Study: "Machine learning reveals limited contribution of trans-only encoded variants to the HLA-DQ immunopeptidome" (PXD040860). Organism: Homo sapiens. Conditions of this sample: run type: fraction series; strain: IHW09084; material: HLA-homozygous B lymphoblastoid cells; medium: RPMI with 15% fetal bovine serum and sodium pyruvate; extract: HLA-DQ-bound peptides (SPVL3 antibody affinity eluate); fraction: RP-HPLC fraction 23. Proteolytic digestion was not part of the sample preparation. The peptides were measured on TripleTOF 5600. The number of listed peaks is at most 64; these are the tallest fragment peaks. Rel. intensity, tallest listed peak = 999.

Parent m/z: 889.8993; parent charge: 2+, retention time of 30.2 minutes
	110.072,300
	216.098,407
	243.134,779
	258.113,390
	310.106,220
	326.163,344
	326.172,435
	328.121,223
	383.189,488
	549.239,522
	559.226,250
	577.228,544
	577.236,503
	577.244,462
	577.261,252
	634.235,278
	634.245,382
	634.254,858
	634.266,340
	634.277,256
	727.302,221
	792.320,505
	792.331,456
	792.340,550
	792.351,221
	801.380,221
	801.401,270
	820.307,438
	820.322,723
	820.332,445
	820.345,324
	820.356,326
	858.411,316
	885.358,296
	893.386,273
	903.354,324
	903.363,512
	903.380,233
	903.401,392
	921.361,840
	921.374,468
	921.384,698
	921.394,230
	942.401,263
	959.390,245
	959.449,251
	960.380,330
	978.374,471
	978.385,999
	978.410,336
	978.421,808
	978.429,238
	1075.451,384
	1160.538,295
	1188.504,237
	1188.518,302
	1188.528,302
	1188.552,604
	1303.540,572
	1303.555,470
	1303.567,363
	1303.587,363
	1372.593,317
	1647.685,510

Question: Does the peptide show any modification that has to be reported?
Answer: Yes. Present: cyclisation to pyroglutamate on the N-terminus.

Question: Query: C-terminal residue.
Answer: Leucine or isoleucine (L/I).

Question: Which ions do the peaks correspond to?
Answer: 801.401: y7; 858.411: y8 +G; 959.449: y9 +T; 577.236: b6; 634.254: b7 +G; 820.332: b8 +W; 921.384: b9 +T; 978.410: b10 +G; 1075.451: b11 +P; 1188.552: b12 +L; 1303.567: b13 +D; 1647.685: b16 +SQE; 243.134: y2-H2O; 559.226: b6-H2O; 903.380: b9-H2O; 960.380: b10-H2O; 1372.593: b14-H2O; 549.239: a6; 792.340: a8; 893.386: a9; 1160.538: a12; 326.172: internal-PLD; 383.189: internal-GPLD; 110.072: immonium H

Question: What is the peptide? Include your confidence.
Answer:
- (pyro)-QGPSSHGWTGPLDSQEL, probability 99%

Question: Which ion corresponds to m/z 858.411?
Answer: The peak at m/z 858.411 is assigned to y8, which represents the last 8 residues (GPLDSQEL), charge 1+.

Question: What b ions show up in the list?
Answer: b6, b7, b8, b9, b10, b11, b12, b13 and b16.

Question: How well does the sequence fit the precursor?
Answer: Theoretical m/z = 889.9026, thus error = -3.8 ppm.

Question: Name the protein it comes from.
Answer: Proline-rich transmembrane protein 3 (PRRT3, Q5FWE3), residues 120 to 136.